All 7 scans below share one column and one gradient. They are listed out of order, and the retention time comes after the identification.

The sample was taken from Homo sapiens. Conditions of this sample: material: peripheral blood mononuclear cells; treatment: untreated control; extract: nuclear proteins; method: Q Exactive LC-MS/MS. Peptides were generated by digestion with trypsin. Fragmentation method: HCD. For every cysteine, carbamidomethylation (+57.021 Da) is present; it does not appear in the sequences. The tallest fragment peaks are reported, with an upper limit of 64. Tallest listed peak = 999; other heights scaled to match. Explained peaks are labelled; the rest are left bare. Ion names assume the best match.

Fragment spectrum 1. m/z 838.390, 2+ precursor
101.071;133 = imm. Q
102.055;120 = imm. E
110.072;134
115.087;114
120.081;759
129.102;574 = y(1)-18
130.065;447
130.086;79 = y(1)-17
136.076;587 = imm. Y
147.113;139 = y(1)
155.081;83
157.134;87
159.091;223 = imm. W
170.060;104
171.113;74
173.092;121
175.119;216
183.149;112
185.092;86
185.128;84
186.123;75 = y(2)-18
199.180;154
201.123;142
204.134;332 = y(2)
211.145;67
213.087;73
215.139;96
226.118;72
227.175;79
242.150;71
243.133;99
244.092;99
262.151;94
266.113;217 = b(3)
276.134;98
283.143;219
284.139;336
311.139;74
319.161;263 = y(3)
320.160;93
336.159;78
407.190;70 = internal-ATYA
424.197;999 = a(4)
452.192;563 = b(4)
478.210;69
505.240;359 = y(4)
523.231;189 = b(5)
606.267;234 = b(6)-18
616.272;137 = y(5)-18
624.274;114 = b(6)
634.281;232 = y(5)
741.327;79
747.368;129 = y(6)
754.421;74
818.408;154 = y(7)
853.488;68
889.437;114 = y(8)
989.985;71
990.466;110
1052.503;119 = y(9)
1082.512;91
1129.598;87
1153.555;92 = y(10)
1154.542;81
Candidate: [Gln->pyro-Glu]-QGPWATYAAIEWDGK, 0.99
RT: 221.9 min

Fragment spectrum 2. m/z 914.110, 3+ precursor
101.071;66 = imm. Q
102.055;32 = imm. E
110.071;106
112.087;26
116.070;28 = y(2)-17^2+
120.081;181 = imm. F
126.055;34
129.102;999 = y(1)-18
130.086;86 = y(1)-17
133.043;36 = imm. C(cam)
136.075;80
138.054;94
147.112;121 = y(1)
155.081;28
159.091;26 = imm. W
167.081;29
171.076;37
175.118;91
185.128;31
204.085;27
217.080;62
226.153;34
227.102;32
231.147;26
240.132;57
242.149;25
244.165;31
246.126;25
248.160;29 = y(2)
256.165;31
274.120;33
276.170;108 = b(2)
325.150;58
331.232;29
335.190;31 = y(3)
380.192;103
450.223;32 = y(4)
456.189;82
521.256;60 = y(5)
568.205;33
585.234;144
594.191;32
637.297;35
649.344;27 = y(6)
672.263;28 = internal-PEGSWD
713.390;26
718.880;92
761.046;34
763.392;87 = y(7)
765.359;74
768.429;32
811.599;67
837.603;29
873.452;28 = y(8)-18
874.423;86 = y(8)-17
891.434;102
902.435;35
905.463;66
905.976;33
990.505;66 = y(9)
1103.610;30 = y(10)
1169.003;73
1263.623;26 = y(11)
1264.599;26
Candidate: FKKPEGSWDCELCLVQNKADSTK, 0.99
RT: 75.6 min

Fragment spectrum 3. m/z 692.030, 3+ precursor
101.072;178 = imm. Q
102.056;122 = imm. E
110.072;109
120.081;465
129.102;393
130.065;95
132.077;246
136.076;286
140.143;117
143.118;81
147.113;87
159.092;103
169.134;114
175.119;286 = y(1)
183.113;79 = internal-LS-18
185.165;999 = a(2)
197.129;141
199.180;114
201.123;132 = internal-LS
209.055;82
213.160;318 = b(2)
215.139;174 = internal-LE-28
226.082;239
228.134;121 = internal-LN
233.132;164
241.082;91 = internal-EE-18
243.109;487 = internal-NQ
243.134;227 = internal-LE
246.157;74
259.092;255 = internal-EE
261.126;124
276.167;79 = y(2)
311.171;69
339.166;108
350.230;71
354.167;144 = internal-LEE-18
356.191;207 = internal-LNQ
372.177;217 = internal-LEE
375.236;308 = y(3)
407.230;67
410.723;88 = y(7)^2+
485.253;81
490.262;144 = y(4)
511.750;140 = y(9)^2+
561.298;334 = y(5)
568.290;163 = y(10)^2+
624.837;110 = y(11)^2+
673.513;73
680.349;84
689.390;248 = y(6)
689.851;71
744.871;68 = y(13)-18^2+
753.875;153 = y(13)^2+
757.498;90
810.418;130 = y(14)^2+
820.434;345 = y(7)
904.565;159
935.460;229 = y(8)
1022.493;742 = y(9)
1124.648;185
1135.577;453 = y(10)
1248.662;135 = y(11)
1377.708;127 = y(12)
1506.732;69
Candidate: VLNQLEELLSDMKADVTR, 0.90
RT: 219.4 min

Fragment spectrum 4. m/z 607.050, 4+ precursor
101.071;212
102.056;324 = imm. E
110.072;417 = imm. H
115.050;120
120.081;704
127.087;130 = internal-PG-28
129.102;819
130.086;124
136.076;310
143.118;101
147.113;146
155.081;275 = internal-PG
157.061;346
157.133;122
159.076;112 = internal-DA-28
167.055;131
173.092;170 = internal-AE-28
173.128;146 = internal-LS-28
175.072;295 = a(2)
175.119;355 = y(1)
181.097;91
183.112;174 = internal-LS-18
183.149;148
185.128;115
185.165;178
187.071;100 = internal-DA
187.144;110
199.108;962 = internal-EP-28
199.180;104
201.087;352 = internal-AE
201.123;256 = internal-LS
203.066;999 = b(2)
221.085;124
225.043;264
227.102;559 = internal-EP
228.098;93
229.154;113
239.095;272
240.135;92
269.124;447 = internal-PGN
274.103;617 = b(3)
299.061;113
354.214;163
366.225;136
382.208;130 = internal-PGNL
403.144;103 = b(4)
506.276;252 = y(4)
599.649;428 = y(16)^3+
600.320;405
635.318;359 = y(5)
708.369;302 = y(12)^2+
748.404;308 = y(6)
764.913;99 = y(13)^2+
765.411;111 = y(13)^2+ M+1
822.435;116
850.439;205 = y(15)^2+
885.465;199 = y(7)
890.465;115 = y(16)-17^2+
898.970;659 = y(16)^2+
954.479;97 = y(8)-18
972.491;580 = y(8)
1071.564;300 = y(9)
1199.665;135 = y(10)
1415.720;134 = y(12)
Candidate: SDAEPEPGNLSEKVSHLESMLR, 0.99
RT: 137.9 min

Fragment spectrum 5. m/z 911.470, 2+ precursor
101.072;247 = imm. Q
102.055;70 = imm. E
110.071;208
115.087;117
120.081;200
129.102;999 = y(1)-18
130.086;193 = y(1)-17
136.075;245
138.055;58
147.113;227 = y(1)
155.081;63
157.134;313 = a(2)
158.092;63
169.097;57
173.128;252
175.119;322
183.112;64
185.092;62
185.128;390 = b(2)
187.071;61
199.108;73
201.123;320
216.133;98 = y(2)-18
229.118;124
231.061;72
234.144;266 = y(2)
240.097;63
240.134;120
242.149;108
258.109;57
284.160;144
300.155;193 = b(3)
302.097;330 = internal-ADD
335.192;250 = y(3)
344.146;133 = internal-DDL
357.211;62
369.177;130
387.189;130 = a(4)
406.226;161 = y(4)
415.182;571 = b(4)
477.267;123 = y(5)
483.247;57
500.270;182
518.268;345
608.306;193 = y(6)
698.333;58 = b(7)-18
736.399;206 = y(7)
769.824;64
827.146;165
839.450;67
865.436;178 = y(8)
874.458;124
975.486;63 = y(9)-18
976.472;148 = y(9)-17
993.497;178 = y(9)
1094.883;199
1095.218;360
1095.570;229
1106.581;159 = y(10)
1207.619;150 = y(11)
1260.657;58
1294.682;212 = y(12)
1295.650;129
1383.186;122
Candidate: LADDLSTLQEKMAATSK, 0.99
RT: 92.2 min

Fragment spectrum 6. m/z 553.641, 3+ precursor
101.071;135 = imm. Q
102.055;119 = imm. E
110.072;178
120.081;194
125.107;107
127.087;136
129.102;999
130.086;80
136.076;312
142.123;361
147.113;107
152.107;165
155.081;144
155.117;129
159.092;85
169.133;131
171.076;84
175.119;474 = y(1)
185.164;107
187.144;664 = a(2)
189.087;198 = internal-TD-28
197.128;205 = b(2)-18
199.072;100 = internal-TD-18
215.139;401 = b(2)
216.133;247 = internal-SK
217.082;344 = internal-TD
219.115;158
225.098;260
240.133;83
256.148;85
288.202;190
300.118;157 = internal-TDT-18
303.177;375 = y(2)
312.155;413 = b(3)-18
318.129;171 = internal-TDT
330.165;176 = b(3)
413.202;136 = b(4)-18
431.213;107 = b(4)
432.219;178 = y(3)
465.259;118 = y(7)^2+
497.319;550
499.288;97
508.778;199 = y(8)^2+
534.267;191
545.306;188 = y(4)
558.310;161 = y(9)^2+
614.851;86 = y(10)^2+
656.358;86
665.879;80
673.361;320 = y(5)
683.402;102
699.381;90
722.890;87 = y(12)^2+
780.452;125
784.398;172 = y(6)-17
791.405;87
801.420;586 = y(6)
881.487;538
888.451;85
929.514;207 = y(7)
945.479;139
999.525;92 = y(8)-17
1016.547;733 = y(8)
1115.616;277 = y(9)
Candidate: LTDTLVSKQQLEQR, 0.99
RT: 31.7 min

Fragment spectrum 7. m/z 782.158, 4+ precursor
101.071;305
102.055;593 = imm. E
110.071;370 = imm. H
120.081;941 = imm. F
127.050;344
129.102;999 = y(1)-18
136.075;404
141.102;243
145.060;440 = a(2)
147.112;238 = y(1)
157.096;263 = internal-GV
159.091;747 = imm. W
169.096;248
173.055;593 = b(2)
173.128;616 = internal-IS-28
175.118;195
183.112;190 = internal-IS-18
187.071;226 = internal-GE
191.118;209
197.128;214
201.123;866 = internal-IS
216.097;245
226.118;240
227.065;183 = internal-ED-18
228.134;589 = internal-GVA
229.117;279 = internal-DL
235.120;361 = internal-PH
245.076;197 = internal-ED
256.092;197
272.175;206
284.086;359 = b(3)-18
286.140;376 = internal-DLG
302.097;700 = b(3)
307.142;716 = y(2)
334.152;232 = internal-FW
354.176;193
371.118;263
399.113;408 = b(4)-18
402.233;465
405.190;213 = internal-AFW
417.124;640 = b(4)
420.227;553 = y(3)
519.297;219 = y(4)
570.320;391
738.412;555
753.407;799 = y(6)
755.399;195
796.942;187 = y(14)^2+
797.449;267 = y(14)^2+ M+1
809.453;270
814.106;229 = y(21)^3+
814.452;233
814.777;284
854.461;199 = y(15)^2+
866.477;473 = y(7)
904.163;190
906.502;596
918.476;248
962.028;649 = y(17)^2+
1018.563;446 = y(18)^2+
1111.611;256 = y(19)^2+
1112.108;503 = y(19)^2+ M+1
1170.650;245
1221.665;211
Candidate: N[Deamidated]GEDLGVAFWISKDSLADRALLPHVLCK, 0.99
RT: 212.7 min